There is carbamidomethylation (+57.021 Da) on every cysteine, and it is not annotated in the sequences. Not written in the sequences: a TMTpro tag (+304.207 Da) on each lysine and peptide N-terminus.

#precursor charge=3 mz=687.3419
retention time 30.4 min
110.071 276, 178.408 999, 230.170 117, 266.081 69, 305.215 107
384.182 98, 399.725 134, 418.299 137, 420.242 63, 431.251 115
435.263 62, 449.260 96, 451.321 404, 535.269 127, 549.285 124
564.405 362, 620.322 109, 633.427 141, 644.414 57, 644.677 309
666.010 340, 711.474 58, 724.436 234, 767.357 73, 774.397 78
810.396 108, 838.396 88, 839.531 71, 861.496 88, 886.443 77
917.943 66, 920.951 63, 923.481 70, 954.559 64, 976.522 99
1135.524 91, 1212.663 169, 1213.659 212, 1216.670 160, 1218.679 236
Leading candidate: EDAM[Oxidation]AM[Oxidation]VDHCLK [confident]
Modifications: oxidation on M4 and oxidation on M6
Elemental formula: C73[13C]14H144N18[15N]4O28S3
Explained intensity: 42%
Organism: Homo sapiens
Precursor neutral mass: 2059.004 Da
Stretches of unproven order: E1-D2, M6-V7
Labelled peaks: y1+ (451.321), y2+ (564.405), precursor-CH4SO+++ (666.010), imm. H (110.071), y3+ (724.436), b2+ (549.285), y4++ (431.251), b3+ (620.322), a5+ (810.396), whole tag (305.215), y5+ (976.522), b8-CH4SO+ (1135.524), b5+ (838.396), y4+ (861.496), b5-CH4SO+ (774.397), b4+ (767.357)

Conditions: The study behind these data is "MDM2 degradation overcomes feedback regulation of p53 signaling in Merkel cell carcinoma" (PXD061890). Sample origin: Homo sapiens. Protease for the digest: trypsin. Precursors were fragmented using HCD; instrument: Orbitrap Fusion Lumos.